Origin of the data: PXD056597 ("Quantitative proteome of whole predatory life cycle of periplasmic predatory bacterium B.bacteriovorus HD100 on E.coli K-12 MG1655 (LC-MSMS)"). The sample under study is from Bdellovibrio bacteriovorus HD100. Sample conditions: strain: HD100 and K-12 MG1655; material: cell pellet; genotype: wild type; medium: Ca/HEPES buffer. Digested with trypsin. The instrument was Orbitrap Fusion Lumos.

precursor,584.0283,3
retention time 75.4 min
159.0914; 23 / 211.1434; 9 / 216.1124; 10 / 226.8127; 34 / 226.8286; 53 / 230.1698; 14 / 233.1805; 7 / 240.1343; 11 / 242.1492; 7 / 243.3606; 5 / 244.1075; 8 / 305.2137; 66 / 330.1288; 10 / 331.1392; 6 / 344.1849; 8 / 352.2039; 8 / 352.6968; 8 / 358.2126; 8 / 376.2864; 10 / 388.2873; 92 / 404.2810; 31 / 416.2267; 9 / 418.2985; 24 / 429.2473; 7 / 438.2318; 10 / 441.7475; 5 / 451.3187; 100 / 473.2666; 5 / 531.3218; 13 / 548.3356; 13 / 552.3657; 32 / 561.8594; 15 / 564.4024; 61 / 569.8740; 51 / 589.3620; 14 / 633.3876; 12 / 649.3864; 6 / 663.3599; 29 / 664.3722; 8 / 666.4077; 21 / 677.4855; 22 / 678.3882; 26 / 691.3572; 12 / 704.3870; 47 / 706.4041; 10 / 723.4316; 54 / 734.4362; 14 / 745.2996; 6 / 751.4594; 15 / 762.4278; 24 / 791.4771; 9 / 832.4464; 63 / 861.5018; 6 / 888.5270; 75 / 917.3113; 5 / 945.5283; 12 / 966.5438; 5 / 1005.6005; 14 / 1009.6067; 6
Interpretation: [TMTpro]-LNGDQLQILK[TMTpro]
Estimated confidence: 99%
Other candidates: none
PTMs: a TMTpro tag on the N-terminus and a TMTpro tag on K10 | Molecular formula: C66[13C]14H138N16[15N]4O22 | Mass error: -0.9 ppm | Backbone bonds with an ion: 8 of 9 | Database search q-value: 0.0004 | Taxon: Bdellovibrio bacteriovorus
Peak labels:
305.21  cleaved tag
418.30  b1
451.32  y1
564.40  y2
589.36  b3
677.49  y3
704.39  b4
832.45  b5
945.53  b6